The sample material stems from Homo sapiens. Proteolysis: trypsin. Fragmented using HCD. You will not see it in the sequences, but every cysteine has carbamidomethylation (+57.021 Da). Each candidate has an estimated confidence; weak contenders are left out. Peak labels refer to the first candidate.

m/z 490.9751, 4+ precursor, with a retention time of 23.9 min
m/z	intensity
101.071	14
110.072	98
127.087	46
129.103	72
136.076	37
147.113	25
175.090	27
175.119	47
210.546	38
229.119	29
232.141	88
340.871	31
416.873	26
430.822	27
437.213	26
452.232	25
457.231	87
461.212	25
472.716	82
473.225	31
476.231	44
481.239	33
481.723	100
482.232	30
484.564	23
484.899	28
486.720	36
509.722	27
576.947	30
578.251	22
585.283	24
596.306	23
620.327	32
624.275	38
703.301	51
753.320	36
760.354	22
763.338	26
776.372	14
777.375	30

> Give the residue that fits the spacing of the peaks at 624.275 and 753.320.
The residue mass of glutamate (E) is 129.043, which matches the gap of 129.045.

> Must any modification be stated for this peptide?
No, none.

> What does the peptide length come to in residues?
It contains 15 residues.

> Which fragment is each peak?
101.07,immonium Q
110.07,immonium H
136.08,immonium Y
175.12,y1
229.12,b3^2
232.14,y2
457.23,b3
461.21,y4
486.72,prec-NH3^4
509.72,y8^2
578.25,y9^2
624.28,y5
703.30,y11^2
753.32,y6

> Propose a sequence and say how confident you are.
RYHVSYHHQEYNDGR
Certainty: 99%
Next best: none